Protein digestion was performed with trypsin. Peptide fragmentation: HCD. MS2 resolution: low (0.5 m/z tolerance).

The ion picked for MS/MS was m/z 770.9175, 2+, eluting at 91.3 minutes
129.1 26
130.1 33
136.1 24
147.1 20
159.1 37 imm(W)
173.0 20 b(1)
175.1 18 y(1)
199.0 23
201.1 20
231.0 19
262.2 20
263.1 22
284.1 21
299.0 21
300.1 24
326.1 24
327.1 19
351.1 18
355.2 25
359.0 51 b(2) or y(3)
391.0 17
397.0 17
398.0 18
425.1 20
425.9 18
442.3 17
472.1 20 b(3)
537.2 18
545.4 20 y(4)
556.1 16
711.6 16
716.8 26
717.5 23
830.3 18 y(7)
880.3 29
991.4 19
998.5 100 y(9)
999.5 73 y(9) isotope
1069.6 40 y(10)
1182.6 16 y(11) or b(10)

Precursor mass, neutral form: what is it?
1539.820 Da, i.e. (m/z − 1.00728) × 2.

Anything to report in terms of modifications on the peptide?
Yes. Present: carbamylation on the N-terminus.

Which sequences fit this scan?
(carb)-EWIAPATAIWIAR (prob. 85%); or something else (prob. 15%)

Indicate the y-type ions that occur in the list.
y1, y4, y7, y9 and y10.